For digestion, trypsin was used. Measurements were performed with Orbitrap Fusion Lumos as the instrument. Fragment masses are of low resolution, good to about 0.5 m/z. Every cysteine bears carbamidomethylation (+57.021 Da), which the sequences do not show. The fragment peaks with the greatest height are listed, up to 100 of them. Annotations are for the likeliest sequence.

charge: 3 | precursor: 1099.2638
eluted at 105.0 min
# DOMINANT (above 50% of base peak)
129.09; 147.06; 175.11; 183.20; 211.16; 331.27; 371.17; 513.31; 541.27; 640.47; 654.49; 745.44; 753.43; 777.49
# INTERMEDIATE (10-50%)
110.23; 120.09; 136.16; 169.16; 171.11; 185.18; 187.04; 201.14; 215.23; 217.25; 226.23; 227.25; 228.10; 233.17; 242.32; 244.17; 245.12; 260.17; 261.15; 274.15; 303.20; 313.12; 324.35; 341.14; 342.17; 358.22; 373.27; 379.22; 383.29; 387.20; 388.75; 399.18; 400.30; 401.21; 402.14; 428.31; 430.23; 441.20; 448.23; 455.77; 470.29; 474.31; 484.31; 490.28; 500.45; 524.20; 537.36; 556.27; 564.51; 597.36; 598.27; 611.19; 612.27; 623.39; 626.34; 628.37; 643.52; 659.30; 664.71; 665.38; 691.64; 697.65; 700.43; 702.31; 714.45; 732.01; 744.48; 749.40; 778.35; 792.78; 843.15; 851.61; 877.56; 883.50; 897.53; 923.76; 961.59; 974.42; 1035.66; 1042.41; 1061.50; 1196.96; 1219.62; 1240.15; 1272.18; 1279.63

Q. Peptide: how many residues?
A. It has 31 residues.

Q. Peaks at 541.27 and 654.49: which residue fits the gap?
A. The gap is 113.22, which matches leucine or isoleucine (L/I), residue mass 113.08.

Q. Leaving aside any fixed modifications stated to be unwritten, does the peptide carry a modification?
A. Yes: oxidation on M26.

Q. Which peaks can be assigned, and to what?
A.
y1-18 129.09
immonium Y 136.16
y1 147.06
a2 183.20
b2 211.16
y2 260.17
b3 324.35
y3 373.27
y4 474.31
b4 484.31
b5 541.27
b6 654.49
b7 753.43
y14(2+) 777.49
y16(2+) 883.50
b9 897.53
y24(2+) 1272.18

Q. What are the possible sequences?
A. IPLCGLVSGYNATALPDGPDRLPLLM[Oxidation]ATLLK (high)

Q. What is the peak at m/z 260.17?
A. m/z: 260.17 | Ion: y2 | Description: the last 2 residues (LK), charge 1+